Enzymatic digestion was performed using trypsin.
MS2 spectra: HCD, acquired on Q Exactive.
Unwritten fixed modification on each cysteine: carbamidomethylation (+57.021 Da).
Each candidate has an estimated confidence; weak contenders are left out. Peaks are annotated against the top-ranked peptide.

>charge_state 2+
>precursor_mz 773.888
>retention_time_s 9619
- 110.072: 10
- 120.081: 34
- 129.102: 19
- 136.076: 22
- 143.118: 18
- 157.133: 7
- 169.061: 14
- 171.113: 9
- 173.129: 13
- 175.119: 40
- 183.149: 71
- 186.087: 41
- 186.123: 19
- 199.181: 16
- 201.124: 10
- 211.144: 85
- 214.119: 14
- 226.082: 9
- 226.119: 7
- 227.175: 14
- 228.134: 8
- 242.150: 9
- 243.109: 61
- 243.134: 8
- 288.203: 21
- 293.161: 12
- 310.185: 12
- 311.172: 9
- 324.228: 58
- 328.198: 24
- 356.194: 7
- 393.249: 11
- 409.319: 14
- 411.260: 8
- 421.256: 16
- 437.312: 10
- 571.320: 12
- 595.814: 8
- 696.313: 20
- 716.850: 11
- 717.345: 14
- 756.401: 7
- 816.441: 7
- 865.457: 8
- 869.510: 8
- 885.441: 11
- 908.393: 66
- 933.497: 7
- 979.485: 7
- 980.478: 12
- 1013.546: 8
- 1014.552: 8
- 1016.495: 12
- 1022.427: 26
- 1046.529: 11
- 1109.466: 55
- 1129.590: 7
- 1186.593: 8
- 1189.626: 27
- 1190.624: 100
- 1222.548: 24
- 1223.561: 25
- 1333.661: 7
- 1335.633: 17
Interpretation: no confident match